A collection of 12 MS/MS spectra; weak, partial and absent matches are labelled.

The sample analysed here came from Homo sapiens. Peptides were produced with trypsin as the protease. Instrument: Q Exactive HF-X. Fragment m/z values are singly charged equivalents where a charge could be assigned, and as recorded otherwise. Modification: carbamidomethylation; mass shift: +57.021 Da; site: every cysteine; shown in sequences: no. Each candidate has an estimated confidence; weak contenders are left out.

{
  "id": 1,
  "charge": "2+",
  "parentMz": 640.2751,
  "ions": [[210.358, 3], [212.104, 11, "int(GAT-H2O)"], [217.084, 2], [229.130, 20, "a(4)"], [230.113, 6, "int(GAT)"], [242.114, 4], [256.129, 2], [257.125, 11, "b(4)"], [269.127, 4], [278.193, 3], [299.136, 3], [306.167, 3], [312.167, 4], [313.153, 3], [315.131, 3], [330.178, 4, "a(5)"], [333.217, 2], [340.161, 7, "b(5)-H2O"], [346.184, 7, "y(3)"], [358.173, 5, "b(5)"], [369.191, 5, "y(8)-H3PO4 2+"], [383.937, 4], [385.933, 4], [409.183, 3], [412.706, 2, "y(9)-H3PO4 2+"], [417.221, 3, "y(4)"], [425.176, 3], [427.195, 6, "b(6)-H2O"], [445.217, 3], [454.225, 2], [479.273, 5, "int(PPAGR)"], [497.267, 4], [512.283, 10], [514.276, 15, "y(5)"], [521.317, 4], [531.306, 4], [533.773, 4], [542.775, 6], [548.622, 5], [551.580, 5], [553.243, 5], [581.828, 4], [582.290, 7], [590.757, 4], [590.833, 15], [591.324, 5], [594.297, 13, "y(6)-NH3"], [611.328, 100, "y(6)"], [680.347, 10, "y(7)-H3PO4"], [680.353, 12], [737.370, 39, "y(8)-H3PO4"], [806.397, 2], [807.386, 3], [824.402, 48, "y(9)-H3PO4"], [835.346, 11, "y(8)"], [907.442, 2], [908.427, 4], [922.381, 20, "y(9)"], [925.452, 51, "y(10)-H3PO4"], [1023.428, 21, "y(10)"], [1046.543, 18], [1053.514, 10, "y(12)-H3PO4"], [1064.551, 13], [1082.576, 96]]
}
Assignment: GAGATSGS[Phospho]PPAGRN (99%)

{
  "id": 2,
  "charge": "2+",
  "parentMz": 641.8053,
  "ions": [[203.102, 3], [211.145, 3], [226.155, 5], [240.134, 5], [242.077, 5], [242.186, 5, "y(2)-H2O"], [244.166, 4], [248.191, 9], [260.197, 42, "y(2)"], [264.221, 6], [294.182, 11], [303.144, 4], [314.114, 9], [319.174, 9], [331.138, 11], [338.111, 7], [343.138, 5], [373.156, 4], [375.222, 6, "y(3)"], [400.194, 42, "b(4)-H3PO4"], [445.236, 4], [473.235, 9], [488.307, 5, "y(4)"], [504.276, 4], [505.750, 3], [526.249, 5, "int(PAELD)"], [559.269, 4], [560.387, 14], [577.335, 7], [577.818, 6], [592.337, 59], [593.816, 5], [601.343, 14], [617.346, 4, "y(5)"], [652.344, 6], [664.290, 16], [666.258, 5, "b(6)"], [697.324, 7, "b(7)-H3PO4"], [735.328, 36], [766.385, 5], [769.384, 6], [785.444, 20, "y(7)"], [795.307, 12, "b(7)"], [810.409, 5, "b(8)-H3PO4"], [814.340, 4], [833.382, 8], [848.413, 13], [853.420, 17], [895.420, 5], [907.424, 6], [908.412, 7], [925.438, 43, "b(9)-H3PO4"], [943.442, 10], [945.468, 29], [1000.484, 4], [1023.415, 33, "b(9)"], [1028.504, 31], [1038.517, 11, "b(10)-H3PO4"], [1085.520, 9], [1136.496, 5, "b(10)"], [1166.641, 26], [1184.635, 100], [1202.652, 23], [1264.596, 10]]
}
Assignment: RSSS[Phospho]PAELDLK (80%); RSS[Phospho]SPAELDLK (10%); RS[Phospho]SSPAELDLK (5%)
Too few site-determining ions to place the modification firmly.

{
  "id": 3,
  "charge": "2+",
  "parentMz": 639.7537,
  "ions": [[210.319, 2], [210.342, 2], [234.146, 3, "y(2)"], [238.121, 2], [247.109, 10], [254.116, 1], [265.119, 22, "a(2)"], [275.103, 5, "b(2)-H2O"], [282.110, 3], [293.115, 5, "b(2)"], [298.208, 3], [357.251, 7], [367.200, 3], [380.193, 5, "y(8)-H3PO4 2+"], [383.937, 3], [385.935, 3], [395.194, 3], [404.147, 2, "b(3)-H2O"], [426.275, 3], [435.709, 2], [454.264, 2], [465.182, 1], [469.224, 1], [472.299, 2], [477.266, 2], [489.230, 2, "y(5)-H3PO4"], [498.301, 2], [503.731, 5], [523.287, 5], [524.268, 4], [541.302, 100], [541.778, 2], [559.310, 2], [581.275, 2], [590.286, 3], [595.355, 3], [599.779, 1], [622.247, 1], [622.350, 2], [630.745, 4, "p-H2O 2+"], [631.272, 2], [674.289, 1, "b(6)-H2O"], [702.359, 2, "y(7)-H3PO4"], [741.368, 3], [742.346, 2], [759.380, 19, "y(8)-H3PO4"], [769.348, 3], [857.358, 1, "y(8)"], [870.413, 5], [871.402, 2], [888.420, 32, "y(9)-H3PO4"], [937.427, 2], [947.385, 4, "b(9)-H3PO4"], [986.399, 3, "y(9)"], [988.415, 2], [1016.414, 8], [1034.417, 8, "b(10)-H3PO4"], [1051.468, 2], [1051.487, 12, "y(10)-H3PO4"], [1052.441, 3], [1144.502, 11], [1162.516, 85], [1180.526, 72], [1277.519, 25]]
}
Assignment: EYEGGRGES[Phospho]SK (95%)

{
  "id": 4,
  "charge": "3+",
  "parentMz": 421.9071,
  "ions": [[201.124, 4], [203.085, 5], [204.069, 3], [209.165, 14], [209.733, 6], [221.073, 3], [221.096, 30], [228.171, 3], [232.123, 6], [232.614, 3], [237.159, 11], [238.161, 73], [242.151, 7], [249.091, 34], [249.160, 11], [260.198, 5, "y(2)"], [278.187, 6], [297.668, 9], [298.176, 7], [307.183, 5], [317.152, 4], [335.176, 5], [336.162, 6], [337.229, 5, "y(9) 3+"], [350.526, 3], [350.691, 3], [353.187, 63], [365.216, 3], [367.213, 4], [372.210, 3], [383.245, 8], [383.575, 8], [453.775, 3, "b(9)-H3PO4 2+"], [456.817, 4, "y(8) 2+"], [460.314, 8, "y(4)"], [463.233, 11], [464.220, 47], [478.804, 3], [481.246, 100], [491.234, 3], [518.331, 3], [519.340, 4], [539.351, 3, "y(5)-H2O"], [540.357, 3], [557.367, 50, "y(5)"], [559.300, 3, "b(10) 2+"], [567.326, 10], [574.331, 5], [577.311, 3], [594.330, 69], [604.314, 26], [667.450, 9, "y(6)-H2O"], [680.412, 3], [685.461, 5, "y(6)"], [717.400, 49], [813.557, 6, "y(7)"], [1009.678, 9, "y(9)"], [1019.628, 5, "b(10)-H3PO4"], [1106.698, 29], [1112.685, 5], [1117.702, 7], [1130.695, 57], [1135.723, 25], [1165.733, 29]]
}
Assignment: SS[Phospho]PVKKPSLLK (55%); S[Phospho]SPVKKPSLLK (40%)
Too few site-determining ions to place the modification firmly.

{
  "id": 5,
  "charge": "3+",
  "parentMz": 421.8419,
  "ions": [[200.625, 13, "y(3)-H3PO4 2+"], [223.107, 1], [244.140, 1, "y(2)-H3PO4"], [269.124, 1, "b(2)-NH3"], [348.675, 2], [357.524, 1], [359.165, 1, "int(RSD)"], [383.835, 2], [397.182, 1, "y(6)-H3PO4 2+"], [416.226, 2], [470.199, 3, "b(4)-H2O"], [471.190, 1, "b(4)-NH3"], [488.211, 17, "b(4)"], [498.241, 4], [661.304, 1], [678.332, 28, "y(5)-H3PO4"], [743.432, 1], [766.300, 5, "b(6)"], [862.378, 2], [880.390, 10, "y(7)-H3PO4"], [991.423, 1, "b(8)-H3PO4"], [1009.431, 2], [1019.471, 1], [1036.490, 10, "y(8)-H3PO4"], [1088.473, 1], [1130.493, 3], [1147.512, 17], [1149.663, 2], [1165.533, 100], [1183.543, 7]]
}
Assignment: ERSDYDRS[Phospho]R (99%)

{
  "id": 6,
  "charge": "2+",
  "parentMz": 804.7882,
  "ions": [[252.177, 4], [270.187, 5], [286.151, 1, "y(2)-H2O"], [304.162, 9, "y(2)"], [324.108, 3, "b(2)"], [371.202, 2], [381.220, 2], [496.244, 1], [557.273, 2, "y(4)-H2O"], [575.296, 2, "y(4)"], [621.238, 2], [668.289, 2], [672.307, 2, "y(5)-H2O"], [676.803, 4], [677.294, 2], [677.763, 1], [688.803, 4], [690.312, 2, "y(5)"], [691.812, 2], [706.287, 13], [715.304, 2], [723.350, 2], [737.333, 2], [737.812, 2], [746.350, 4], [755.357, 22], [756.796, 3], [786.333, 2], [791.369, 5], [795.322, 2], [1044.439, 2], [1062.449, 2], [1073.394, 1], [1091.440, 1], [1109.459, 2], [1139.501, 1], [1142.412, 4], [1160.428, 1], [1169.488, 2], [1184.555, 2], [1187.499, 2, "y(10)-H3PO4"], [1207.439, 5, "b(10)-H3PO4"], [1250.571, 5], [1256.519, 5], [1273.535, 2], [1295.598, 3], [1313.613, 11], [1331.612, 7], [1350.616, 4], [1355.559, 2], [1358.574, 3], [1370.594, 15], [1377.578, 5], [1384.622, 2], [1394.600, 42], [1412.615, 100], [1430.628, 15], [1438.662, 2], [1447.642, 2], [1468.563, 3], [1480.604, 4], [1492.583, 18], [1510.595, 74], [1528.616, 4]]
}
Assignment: RS[Phospho]PSS[Phospho]EDDRDER (55%); RS[Phospho]PS[Phospho]SEDDRDER (35%)
Too few site-determining ions to place the modification firmly.

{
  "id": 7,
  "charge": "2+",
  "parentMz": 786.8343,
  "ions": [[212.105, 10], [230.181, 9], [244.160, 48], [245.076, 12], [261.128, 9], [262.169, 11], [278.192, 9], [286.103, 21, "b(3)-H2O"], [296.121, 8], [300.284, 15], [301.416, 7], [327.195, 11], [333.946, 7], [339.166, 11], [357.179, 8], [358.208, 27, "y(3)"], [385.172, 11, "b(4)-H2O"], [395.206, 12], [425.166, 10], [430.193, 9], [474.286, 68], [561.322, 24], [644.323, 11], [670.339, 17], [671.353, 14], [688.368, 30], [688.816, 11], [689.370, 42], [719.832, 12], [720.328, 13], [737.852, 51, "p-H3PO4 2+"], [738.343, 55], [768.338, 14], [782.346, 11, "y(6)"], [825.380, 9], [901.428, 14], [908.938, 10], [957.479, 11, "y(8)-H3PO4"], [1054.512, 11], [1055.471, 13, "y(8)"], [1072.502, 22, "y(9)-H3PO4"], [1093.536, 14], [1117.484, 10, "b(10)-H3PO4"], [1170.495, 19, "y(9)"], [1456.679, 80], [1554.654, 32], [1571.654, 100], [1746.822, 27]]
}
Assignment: ESSVDCLKES[Phospho]PNK (90%)

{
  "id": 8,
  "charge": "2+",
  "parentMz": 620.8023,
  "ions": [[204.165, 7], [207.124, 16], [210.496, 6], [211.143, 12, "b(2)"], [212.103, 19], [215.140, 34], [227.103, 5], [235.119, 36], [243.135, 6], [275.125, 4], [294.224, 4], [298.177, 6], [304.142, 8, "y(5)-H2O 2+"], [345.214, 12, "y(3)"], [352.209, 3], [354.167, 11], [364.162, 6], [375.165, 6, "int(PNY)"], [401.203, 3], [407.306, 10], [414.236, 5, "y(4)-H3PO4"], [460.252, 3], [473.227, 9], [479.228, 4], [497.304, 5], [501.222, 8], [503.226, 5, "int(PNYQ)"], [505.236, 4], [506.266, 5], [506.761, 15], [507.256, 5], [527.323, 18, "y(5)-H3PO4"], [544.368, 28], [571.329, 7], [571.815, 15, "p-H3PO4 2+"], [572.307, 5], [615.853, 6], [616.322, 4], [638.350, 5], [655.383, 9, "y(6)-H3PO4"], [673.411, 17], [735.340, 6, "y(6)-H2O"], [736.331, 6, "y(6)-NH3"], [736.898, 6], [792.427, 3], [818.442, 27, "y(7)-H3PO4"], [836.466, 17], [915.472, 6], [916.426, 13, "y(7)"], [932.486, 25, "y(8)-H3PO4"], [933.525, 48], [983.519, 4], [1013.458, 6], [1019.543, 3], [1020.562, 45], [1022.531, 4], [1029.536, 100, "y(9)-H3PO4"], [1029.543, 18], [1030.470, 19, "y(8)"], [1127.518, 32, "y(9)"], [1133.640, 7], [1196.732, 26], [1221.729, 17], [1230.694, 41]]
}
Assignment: IPNYQLS[Phospho]PTK (99%)

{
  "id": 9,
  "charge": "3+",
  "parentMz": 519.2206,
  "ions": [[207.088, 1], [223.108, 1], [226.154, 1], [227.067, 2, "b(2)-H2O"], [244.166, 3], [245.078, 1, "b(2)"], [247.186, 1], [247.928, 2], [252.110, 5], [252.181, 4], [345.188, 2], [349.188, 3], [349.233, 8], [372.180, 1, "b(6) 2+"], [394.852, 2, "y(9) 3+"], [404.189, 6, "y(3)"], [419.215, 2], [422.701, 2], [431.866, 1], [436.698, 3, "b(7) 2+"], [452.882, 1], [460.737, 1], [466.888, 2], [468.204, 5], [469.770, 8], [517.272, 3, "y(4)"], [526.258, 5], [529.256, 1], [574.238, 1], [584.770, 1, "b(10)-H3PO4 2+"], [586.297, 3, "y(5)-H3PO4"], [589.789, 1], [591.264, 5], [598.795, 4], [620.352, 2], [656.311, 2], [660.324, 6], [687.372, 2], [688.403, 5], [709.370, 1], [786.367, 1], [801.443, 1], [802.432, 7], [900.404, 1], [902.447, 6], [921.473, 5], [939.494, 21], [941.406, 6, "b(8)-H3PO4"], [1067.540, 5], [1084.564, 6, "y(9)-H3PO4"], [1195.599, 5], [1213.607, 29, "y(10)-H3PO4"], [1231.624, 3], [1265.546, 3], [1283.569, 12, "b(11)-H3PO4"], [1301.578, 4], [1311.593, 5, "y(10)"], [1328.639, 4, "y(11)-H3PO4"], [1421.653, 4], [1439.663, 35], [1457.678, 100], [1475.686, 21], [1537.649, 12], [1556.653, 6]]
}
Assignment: EDEGRRES[Phospho]INDR (99%)

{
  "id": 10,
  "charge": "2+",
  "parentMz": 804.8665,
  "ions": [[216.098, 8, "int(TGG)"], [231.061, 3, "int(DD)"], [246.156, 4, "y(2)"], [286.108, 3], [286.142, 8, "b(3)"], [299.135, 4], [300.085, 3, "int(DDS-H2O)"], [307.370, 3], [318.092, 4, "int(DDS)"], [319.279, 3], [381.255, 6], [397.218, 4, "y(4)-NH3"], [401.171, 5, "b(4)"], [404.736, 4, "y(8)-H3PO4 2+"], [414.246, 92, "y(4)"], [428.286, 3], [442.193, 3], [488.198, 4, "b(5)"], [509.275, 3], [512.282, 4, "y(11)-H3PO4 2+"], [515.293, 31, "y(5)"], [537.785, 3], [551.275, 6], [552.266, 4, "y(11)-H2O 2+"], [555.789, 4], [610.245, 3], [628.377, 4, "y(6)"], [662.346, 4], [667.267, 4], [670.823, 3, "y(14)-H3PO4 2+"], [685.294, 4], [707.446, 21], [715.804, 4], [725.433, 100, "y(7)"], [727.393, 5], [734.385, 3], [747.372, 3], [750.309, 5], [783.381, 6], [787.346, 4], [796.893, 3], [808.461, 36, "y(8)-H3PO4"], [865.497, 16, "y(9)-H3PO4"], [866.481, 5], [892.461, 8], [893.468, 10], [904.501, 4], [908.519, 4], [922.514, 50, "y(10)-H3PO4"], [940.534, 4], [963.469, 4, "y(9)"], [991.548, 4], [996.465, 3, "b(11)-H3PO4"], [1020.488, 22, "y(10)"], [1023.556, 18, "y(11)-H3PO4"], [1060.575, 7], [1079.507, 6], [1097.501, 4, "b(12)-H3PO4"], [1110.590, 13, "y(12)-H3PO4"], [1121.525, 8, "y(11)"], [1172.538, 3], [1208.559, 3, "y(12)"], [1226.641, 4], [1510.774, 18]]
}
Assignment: GLDDSTGGT[Phospho]PLTPAAR (99%)

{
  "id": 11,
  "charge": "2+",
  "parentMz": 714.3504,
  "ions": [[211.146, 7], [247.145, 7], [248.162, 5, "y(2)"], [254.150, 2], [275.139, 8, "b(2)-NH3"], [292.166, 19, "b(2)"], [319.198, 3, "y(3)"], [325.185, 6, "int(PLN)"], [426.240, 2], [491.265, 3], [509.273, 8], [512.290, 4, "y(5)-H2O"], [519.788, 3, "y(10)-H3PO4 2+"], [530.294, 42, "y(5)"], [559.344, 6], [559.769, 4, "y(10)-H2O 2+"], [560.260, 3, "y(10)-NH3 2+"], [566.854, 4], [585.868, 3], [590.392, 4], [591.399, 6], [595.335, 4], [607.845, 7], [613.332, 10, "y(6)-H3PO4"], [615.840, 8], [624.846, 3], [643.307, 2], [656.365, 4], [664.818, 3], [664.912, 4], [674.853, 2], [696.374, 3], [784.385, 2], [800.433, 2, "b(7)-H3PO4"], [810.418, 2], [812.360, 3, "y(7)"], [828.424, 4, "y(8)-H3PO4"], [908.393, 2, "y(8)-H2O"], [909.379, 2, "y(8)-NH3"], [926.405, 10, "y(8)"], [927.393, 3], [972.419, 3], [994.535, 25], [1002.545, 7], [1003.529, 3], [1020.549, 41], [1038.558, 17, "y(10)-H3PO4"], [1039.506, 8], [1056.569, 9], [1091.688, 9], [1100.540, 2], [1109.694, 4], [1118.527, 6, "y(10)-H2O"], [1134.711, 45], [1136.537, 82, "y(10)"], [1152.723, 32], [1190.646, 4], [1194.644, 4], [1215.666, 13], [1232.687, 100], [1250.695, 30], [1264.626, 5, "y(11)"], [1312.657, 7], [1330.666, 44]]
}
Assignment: YKPLNTT[Phospho]PNATK (90%); YKPLNT[Phospho]TPNATK (10%)
Too few site-determining ions to place the modification firmly.

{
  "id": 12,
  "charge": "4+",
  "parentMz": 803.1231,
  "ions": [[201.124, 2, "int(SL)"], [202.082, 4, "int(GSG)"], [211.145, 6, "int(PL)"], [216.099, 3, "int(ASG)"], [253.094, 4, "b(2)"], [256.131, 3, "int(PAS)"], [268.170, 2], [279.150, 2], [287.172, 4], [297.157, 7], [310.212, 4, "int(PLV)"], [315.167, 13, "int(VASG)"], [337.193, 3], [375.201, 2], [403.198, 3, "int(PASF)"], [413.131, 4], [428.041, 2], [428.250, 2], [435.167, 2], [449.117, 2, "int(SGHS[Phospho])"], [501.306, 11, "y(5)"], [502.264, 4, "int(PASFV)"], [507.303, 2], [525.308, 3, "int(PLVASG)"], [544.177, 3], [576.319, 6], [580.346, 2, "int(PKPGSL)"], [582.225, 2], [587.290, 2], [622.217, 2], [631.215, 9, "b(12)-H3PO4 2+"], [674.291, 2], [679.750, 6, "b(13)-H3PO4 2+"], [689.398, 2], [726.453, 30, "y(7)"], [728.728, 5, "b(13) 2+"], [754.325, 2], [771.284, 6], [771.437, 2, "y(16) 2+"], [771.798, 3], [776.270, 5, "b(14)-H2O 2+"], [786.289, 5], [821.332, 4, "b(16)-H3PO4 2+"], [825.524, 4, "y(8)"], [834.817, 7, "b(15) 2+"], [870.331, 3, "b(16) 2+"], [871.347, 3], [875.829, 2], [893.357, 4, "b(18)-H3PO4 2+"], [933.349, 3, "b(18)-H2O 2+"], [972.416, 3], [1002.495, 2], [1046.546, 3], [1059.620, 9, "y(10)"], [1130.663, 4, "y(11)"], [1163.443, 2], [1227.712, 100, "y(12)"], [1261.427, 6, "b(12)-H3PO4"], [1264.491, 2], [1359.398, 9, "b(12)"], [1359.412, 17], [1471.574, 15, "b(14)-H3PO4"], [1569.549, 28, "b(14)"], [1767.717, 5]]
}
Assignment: HDS[Phospho]SGSGHS[Phospho]AFEPLVASGVPASFVPKPGSLK (20%); HDSS[Phospho]GSGHS[Phospho]AFEPLVASGVPASFVPKPGSLK (15%); HDSSGS[Phospho]GHS[Phospho]AFEPLVASGVPASFVPKPGSLK (15%); HDS[Phospho]SGS[Phospho]GHSAFEPLVASGVPASFVPKPGSLK (15%); something unlisted (35%)
Too few site-determining ions to place the modification firmly.